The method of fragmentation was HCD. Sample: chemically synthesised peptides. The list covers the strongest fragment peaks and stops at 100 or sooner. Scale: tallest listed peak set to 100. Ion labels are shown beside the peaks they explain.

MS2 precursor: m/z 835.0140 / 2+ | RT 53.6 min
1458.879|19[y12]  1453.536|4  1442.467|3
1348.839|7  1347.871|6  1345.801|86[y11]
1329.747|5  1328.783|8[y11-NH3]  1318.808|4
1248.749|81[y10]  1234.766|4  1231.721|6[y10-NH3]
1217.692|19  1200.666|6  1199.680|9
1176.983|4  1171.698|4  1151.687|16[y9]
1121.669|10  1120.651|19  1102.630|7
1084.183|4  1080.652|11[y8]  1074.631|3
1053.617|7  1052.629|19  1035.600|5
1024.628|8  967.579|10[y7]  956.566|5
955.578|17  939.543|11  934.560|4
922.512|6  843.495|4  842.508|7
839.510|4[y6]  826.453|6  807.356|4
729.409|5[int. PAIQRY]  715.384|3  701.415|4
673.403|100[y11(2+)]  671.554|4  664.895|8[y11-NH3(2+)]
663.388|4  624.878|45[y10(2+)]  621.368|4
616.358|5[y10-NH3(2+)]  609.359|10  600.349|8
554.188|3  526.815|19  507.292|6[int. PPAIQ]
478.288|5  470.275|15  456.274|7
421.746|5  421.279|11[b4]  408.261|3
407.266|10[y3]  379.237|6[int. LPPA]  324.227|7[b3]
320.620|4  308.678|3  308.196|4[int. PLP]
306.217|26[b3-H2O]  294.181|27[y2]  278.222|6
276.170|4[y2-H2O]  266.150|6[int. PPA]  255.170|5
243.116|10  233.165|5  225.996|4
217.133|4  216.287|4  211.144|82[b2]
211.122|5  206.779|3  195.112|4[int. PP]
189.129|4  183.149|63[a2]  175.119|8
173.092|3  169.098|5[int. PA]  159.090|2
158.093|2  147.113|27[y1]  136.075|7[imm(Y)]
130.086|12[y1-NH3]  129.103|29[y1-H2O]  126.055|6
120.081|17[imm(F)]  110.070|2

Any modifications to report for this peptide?
Nope.

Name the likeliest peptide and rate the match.
1. LPLPPAIQRYILFK (firm, 99%)

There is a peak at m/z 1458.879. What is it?
For m/z 1458.879, the assignment is y12: the last 12 residues (LPPAIQRYILFK), charge 1+.

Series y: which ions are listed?
y1, y2, y3, y6, y7, y8, y9, y10, y11 and y12.

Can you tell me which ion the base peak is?
The signal at m/z 673.403 corresponds to y11(2+), namely the last 11 residues (PPAIQRYILFK), charge 2+.

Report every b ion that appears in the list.
b2, b3 and b4.